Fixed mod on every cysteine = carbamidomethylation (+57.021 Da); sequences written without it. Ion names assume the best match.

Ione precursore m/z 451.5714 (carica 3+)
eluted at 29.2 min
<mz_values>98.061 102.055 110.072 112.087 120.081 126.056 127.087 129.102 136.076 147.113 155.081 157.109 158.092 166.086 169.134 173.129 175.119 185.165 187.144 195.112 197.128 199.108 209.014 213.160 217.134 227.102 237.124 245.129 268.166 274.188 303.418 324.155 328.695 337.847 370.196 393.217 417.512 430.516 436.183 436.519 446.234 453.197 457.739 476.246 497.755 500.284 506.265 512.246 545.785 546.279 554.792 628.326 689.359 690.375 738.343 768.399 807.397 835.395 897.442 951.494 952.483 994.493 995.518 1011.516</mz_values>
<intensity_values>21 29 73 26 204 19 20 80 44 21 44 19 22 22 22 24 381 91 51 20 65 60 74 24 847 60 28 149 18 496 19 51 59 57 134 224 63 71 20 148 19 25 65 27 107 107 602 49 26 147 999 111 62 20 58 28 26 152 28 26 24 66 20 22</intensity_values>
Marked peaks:
| m/z | ion |
|---|---|
| 175.119 | y1 |
| 274.188 | y2 |
| 500.284 | y4 |
| 328.695 | y5^2+ |
| 393.217 | y6^2+ |
| 457.739 | y7^2+ |
| 1011.516 | y8 |
| 506.265 | y8^2+ |
| 337.847 | y8^3+ |
| 554.792 | y9^2+ |
| 370.196 | y9^3+ |
| 628.326 | y10^2+ |
| 245.129 | b2 |
| 157.109 | y1-18 |
| 158.092 | y1-17 |
| 768.399 | y6-17 |
| 897.442 | y7-17 |
| 994.493 | y8-17 |
| 497.755 | y8-17^2+ |
| 545.785 | y9-18^2+ |
| 546.279 | y9-17^2+ |
| 217.134 | a2 |
| 195.112 | PP internal |
| 199.108 | PE-28 internal |
| 227.102 | PE internal |
| 324.155 | PPE internal |
| 453.197 | PPEE internal |
| 512.246 | PEER internal |
| 738.343 | PEERPE internal |
| 102.055 | imm(E) |
| 112.087 | imm(R-17) |
| 120.081 | imm(F) |
Top candidate: PFPPEERPEVR
P(correct): 99%
Error: +2.9 ppm | Explained intensity: 79% | Bonds covered: 9 of 10 | Source protein: Contactin-1 (CNTN1, A0ABI7YJX7) | Termini: one end was not made by the enzyme | Order not shown by the fragments: P8-E9

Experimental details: The biological material was derived from Felis catus. The sample: material: brain tissue; health: healthy. Digestion of the proteins employed trypsin. MS2 spectra: HCD, acquired on Q Exactive HF.